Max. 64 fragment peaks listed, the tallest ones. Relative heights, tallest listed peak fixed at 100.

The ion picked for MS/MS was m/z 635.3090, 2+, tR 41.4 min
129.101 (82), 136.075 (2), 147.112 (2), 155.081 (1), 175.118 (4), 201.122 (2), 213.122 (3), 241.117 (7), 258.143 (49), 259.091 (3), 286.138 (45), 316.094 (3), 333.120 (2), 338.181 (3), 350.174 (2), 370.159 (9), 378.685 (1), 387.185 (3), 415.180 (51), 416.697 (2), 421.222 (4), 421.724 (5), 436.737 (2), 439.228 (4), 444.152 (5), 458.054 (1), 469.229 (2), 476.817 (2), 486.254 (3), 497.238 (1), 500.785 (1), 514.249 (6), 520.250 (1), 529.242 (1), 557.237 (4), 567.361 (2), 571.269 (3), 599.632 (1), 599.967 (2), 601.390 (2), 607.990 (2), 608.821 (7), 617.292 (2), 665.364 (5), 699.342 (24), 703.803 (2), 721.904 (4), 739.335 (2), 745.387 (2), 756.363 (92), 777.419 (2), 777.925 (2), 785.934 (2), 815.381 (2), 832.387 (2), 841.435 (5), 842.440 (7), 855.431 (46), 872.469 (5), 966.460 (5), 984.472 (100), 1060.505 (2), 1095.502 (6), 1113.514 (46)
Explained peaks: 129.101 -> a1 | 136.075 -> imm Y | 155.081 -> int GP | 175.118 -> y1 | 258.143 -> a2 | 259.091 -> int EE | 286.138 -> b2 | 338.181 -> y2 | 350.174 -> y5++ | 378.685 -> y6++ | 387.185 -> a3 | 415.180 -> b3 | 439.228 -> y3 | 486.254 -> a4 | 514.249 -> b4 | 571.269 -> b5 | 699.342 -> y5 | 739.335 -> y6-NH3 | 756.363 -> y6 | 855.431 -> y7 | 966.460 -> y8-H2O | 984.472 -> y8 | 1095.502 -> b9 | 1113.514 -> y9
Assignment: [+57.0215]-VEEVGPYTYR - 85%
Modifications: carbamidomethylation on the N-terminus | Error: -0.2 ppm | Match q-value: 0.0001 | Protein: Lysosome membrane protein 2 (SCARB2, Q14108) | Residues: 83-92 | Observed mass: 1268.603 Da

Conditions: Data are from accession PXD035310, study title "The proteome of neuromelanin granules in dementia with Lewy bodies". Taxonomy: Homo sapiens. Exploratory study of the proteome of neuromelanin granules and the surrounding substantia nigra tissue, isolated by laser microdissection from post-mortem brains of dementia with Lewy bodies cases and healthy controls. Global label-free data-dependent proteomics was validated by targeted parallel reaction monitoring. The enzyme used for digestion was trypsin. MS/MS on Orbitrap Fusion Lumos, fragmentation by HCD.